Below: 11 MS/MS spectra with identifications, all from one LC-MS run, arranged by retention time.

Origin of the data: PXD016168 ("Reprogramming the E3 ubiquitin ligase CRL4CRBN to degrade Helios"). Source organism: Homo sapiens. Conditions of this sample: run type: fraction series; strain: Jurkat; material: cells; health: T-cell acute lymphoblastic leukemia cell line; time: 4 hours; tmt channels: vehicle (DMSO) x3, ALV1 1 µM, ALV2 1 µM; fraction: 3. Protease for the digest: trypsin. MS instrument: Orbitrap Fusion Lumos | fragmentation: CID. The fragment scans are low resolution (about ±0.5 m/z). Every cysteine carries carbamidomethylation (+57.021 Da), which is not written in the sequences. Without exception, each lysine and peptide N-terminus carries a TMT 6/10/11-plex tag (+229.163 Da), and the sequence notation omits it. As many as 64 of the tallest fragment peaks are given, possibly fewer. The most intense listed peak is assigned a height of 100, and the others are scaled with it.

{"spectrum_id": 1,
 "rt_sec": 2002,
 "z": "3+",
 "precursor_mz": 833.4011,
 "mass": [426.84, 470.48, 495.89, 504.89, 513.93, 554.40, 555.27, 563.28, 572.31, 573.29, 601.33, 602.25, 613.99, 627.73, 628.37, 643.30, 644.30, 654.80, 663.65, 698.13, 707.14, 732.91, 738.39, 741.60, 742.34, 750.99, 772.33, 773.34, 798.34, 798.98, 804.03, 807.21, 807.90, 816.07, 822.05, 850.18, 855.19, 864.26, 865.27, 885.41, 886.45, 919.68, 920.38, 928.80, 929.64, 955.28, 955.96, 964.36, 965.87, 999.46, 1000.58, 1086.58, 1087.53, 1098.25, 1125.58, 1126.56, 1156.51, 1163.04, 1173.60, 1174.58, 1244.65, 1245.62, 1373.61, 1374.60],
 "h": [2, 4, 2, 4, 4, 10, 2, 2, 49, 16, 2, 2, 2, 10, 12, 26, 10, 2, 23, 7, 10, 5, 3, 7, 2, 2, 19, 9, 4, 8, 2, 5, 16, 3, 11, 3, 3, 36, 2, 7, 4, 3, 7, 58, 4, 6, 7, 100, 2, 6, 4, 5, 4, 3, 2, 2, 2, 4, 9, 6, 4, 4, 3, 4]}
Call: NWAHNSSVEASSNLEAPGNER - 0.99
Identified fragments: 572.31 is y5, 643.30 is y6, 772.33 is y7, 885.41 is y8, 999.46 is y9, 1086.58 is y10, 1173.60 is y11, 1244.65 is y12, 1373.61 is y13, 601.33 is b3, 738.39 is b4, 513.93 is b7++, 1125.58 is b8, 563.28 is b8++, 663.65 is b10++, 707.14 is b11++, 864.26 is b14++, 928.80 is b15++, 964.36 is b16++, 798.34 is b13-H2O++, 644.30 is y6 M+1, 773.34 is y7 M+1, 886.45 is y8 M+1, 1000.58 is y9 M+1, 1087.53 is y10 M+1, 1126.56 is b8 M+1, 1174.58 is y11 M+1

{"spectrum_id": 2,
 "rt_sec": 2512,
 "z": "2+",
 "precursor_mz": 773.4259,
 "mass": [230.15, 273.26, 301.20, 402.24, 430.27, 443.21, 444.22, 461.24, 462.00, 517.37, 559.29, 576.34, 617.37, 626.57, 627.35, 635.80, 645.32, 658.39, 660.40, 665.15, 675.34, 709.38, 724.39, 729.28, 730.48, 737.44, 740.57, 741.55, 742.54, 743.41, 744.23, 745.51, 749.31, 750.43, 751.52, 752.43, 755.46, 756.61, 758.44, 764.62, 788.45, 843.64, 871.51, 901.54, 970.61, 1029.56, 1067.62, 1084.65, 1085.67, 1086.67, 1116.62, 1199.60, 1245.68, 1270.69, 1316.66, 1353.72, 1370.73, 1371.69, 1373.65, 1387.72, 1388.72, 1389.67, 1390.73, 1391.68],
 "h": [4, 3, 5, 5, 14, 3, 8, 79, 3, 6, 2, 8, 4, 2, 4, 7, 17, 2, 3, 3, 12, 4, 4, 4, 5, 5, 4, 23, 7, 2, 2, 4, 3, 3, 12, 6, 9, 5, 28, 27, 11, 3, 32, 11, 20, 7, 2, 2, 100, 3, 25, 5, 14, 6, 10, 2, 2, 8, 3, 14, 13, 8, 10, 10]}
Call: AESQLIVDNATR - 0.99
Identified fragments: 461.24 is y4, 576.34 is y5, 675.34 is y6, 788.45 is y7, 901.54 is y8, 1029.56 is y9, 1116.62 is y10, 1245.68 is y11, 301.20 is b1, 430.27 is b2, 517.37 is b3, 645.32 is b4, 758.44 is b5, 871.51 is b6, 970.61 is b7, 1085.67 is b8, 1199.60 is b9, 1270.69 is b10, 1371.69 is b11, 443.21 is y4-H2O, 444.22 is y4-NH3, 559.29 is y5-NH3, 658.39 is y6-NH3, 627.35 is b4-H2O, 740.57 is b5-H2O, 741.55 is b5-NH3, 1067.62 is b8-H2O, 1353.72 is b11-H2O, 273.26 is a1, 402.24 is a2, 617.37 is a4, 730.48 is a5, 764.62 is prec-H2O++, 742.54 is b5-NH3 M+1, 1086.67 is b8 M+1

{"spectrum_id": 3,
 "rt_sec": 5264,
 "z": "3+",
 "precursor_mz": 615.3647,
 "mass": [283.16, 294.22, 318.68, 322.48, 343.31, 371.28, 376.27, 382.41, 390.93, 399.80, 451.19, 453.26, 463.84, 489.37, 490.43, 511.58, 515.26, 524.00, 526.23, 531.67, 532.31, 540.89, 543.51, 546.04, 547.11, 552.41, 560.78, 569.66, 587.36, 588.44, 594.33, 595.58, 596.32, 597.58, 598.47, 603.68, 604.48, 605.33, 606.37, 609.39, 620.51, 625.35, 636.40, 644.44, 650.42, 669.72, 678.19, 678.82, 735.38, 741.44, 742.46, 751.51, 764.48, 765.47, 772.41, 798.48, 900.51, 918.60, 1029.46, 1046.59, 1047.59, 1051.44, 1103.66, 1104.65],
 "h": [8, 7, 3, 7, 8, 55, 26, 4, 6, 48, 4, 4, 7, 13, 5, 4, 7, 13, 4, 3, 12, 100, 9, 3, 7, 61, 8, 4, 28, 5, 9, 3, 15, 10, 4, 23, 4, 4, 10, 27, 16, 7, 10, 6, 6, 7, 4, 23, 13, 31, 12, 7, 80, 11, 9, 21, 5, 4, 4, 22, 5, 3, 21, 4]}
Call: IPPLNPGQGPGPNK - 0.99
Identified fragments: 376.27 is y1, 587.36 is y3, 294.22 is y3++, 644.44 is y4, 741.44 is y5, 371.28 is y5++, 798.48 is y6, 399.80 is y6++, 463.84 is y7++, 540.89 is y9++, 751.51 is y13++, 343.31 is b1, 650.42 is b4, 764.48 is b5, 918.60 is b7, 1046.59 is b8, 524.00 is b8++, 1103.66 is b9, 552.41 is b9++, 735.38 is b13++, 900.51 is b7-H2O, 543.51 is b9-H2O++, 620.51 is b11-H2O++, 609.39 is prec-H2O+++, 588.44 is y3 M+1, 742.46 is y5 M+1, 765.47 is b5 M+1, 1047.59 is b8 M+1, 1104.65 is b9 M+1

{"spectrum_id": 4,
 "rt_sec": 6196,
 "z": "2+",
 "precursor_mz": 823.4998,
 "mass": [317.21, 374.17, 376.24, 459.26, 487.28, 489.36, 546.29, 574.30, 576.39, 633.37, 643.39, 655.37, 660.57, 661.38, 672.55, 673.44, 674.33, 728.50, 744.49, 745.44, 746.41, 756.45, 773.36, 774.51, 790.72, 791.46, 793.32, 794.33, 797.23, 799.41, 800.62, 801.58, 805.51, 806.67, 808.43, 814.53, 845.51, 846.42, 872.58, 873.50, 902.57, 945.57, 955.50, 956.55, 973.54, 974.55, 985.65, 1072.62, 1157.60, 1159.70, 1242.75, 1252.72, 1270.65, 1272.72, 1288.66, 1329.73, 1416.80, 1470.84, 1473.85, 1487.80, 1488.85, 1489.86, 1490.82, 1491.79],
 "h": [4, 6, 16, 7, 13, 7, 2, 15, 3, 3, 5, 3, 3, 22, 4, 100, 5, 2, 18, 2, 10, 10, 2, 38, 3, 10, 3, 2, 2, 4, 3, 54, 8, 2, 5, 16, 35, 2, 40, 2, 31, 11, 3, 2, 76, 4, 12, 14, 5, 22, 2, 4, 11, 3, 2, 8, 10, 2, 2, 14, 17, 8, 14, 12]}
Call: SGLSSLAGAPSLK - 0.99
Identified fragments: 376.24 is y1, 489.36 is y2, 576.39 is y3, 673.44 is y4, 744.49 is y5, 801.58 is y6, 872.58 is y7, 985.65 is y8, 1072.62 is y9, 1159.70 is y10, 1272.72 is y11, 1329.73 is y12, 317.21 is b1, 374.17 is b2, 487.28 is b3, 574.30 is b4, 661.38 is b5, 774.51 is b6, 845.51 is b7, 902.57 is b8, 973.54 is b9, 1157.60 is b11, 1270.65 is b12, 655.37 is y4-H2O, 643.39 is b5-H2O, 756.45 is b6-H2O, 955.50 is b9-H2O, 1252.72 is b12-H2O, 459.26 is a3, 633.37 is a5, 746.41 is a6, 945.57 is a9, 814.53 is prec-H2O++, 674.33 is y4 M+1, 745.44 is y5 M+1, 846.42 is b7 M+1, 873.50 is y7 M+1, 974.55 is b9 M+1

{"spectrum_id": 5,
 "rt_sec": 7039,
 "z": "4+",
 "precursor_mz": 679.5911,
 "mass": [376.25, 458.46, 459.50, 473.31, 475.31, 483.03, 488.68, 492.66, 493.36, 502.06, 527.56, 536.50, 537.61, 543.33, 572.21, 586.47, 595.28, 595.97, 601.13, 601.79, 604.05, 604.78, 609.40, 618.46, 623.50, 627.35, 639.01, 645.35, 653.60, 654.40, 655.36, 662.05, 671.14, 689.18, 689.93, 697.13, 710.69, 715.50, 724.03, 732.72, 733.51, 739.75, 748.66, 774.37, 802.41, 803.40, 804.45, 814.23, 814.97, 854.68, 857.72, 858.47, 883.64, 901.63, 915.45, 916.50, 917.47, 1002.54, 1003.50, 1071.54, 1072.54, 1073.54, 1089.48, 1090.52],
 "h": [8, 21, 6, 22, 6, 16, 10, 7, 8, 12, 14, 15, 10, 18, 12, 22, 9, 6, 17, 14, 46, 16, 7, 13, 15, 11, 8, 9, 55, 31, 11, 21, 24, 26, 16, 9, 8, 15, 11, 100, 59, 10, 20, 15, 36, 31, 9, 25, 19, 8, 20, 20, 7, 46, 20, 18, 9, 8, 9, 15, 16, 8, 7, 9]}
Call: YFDFLSSYSAVNQGHCHPK - 0.99
Identified fragments: 376.25 is y1, 473.31 is y2, 604.05 is y8++, 653.60 is y9++, 689.18 is y10++, 732.72 is y11++, 814.23 is y12++, 857.72 is y13++, 802.41 is b4, 915.45 is b5, 1002.54 is b6, 1089.48 is b7, 1071.54 is b7-H2O, 627.35 is a3

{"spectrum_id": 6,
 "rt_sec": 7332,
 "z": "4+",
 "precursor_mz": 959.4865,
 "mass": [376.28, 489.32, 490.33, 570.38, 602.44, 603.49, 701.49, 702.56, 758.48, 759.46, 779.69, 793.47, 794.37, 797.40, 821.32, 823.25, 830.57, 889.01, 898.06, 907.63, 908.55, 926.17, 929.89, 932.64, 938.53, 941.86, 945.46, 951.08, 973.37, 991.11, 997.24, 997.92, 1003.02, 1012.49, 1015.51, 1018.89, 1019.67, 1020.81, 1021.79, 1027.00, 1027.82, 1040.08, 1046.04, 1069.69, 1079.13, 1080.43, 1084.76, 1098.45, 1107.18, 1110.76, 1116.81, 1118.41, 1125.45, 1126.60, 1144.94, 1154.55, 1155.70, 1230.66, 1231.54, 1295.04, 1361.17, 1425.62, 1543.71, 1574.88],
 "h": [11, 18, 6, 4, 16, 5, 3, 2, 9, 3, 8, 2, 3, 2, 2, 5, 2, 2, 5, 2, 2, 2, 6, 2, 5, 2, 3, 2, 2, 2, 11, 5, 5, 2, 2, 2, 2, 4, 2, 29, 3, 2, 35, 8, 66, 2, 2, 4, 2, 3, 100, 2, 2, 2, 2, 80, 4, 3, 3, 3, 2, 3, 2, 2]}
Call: HTEVLPAEEENDSLGADGTHGAGAMESAAGVLIK - 0.90
Identified fragments: 376.28 is y1, 489.32 is y2, 602.44 is y3, 701.49 is y4, 758.48 is y5, 1116.81 is y9, 926.17 is b15++, 997.24 is b28-NH3+++ or b28-H2O+++, 490.33 is y2 M+1, 603.49 is y3 M+1, 759.46 is y5 M+1

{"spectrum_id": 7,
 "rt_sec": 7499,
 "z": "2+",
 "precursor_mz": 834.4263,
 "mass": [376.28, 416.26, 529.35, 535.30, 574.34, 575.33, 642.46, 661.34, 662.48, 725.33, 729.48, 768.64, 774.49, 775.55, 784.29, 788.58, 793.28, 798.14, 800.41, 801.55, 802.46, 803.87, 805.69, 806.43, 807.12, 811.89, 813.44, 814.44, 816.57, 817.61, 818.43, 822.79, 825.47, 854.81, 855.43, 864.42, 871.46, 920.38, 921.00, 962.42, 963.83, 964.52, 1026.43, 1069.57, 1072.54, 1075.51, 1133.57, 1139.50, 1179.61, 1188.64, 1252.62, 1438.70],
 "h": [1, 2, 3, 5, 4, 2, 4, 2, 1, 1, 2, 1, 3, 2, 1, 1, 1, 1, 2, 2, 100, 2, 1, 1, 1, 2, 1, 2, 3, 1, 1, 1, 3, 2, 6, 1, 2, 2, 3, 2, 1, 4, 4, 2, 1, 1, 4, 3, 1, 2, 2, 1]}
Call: WLISAAM[+15.9949]DCSIR - 0.90
Identified fragments: 535.30 is y4, 1026.43 is y9, 1139.50 is y10, 416.26 is b1, 529.35 is b2, 642.46 is b3, 1133.57 is b8, 825.47 is prec-H2O++

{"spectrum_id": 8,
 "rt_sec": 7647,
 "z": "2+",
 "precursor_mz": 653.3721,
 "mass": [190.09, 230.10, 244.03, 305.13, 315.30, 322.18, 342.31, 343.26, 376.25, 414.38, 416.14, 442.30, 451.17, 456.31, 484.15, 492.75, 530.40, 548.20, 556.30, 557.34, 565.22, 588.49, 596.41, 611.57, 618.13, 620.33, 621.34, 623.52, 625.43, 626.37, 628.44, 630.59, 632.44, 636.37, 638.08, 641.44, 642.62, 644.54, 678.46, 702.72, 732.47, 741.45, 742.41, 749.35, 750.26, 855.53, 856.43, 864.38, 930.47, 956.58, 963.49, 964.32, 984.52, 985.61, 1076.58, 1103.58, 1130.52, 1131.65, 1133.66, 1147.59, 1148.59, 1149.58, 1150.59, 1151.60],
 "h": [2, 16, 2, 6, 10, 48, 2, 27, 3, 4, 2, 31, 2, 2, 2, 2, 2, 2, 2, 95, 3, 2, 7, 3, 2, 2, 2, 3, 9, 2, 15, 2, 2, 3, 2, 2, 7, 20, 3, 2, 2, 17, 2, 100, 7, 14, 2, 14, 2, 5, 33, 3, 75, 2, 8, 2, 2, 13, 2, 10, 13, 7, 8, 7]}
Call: IVDALNEFR - 0.99
Identified fragments: 322.18 is y2, 565.22 is y4, 678.46 is y5, 749.35 is y6, 864.38 is y7, 963.49 is y8, 343.26 is b1, 442.30 is b2, 557.34 is b3, 628.44 is b4, 741.45 is b5, 855.53 is b6, 984.52 is b7, 1131.65 is b8, 305.13 is y2-NH3, 548.20 is y4-NH3, 732.47 is y6-NH3, 315.30 is a1, 414.38 is a2, 956.58 is a7, 1103.58 is a8, 644.54 is prec-H2O++, 742.41 is b5 M+1, 750.26 is y6 M+1, 856.43 is b6 M+1, 964.32 is y8 M+1, 985.61 is b7 M+1

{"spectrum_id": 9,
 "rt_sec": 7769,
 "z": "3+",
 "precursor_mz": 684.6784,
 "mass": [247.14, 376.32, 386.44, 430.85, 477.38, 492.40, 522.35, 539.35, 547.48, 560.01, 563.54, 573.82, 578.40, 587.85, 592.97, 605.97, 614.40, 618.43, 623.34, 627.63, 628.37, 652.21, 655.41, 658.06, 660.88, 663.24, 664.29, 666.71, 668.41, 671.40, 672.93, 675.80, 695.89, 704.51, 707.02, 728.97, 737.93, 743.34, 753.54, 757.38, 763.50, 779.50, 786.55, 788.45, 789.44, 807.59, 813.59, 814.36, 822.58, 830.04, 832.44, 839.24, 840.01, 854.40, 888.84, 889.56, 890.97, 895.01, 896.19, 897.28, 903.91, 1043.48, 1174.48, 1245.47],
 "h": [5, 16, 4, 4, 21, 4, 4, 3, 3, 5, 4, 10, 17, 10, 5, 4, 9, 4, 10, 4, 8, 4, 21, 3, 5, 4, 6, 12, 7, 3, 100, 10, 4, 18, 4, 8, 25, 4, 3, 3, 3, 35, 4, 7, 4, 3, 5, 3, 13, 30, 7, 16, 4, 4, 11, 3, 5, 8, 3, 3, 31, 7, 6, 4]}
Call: CLYDDFMAQTTTK - 0.90
Identified fragments: 376.32 is y1, 477.38 is y2, 578.40 is y3, 807.59 is y5, 1043.48 is b6, 522.35 is b6++, 1174.48 is b7, 587.85 is b7++, 1245.47 is b8, 623.34 is b8++, 737.93 is b10++, 788.45 is b11++, 839.24 is b12++, 763.50 is b4-H2O, 614.40 is b8-H2O++, 728.97 is b10-H2O++, 779.50 is b11-H2O++, 830.04 is b12-H2O++

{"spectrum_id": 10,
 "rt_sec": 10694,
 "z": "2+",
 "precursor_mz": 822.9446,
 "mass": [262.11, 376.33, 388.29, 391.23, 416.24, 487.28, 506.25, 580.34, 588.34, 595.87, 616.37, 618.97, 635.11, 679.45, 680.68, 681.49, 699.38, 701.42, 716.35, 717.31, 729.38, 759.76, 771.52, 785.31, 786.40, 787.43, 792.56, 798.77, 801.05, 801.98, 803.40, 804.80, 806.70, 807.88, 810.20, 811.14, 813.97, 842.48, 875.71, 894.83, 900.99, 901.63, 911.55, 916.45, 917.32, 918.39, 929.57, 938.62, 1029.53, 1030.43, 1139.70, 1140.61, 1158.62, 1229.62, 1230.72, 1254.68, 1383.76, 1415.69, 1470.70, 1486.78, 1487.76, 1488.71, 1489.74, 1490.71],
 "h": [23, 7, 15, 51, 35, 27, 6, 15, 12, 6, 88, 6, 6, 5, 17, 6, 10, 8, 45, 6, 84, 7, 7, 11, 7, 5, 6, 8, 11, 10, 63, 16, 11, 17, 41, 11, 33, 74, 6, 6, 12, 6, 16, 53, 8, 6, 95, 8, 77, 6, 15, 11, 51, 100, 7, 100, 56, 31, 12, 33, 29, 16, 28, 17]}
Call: WAELLSPLDESR - 0.99
Identified fragments: 262.11 is y2, 391.23 is y3, 506.25 is y4, 716.35 is y6, 803.40 is y7, 916.45 is y8, 1029.53 is y9, 1158.62 is y10, 1229.62 is y11, 416.24 is b1, 487.28 is b2, 616.37 is b3, 729.38 is b4, 842.48 is b5, 929.57 is b6, 1139.70 is b8, 1254.68 is b9, 1383.76 is b10, 1470.70 is b11, 699.38 is y6-NH3, 785.31 is y7-H2O, 911.55 is b6-H2O, 388.29 is a1, 588.34 is a3, 701.42 is a4, 901.63 is a6, 813.97 is prec-H2O++, 717.31 is y6 M+1, 917.32 is y8 M+1, 1030.43 is y9 M+1, 1230.72 is y11 M+1

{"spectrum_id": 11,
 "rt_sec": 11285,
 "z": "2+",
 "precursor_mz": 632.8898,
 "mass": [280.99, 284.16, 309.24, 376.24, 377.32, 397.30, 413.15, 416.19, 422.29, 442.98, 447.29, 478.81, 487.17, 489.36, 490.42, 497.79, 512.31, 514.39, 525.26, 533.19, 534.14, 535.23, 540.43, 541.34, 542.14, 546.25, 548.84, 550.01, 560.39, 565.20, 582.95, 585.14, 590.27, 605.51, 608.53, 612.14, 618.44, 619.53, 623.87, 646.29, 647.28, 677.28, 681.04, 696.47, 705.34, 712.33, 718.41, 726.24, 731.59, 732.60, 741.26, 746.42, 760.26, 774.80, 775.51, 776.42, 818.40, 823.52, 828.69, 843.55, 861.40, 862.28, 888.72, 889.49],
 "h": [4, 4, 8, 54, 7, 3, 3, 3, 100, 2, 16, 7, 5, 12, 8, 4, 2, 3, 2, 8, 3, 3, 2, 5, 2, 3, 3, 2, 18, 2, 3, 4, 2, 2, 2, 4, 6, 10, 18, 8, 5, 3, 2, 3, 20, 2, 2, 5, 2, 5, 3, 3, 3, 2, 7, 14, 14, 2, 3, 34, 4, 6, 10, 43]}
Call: M[+15.9949]LQTVAK - 0.99
Identified fragments: 376.24 is y1, 447.29 is y2, 775.51 is y5, 888.72 is y6, 618.44 is b3, 818.40 is b5, 889.49 is b6, 623.87 is prec-H2O++